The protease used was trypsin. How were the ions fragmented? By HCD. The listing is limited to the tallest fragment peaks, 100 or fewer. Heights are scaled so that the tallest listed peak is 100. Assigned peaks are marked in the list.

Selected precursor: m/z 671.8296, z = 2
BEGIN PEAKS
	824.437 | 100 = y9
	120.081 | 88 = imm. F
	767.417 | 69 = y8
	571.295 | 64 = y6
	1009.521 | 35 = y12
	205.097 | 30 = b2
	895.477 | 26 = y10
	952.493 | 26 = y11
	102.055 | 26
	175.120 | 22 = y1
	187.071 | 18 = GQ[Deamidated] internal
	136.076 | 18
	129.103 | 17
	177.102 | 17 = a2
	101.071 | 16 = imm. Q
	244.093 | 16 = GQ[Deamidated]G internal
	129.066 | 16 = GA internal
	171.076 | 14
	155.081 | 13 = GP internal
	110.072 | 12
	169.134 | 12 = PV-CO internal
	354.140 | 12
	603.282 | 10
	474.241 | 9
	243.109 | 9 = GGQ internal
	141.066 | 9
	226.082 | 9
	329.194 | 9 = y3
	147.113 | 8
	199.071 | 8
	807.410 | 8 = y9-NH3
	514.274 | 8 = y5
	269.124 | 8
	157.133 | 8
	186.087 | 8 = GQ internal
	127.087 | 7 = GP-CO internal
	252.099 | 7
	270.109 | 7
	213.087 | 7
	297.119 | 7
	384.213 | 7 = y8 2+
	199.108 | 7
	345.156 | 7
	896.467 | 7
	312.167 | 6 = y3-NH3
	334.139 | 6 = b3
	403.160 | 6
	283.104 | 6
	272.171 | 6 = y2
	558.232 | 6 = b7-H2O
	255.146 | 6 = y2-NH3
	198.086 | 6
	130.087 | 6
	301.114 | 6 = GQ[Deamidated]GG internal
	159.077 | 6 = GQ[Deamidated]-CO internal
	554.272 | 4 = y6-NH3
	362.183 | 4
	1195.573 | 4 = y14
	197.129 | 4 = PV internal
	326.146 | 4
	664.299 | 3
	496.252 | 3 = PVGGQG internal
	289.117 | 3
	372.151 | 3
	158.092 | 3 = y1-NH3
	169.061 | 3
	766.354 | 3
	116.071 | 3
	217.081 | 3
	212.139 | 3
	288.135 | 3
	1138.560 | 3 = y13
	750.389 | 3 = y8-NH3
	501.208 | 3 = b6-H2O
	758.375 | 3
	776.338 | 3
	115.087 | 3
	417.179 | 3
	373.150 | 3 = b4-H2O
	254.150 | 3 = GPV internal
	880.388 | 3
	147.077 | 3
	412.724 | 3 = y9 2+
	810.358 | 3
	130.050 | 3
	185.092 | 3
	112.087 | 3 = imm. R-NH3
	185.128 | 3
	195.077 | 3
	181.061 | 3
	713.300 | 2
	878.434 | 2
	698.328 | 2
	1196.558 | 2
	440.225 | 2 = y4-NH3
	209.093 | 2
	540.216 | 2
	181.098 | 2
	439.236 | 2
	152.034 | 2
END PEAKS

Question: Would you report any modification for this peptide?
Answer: Yes, this peptide has deamidation on Q3.

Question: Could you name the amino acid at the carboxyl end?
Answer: That is arginine (R).

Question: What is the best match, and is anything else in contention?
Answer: FGQ[Deamidated]GGAGPVGGQGPR (99%)

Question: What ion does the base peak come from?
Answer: m/z 824.437, ion y9, the last 9 residues (GPVGGQGPR), charge 1+.

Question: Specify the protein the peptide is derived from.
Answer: Splicing factor, proline- and glutamine-rich (SFPQ, P23246), residues 667 to 681.

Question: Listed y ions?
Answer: y1, y2, y3, y5, y6, y8, y9, y10, y11, y12, y13 and y14.

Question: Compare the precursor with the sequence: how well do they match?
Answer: The calculated m/z is 671.8286, so the error is +1.6 ppm.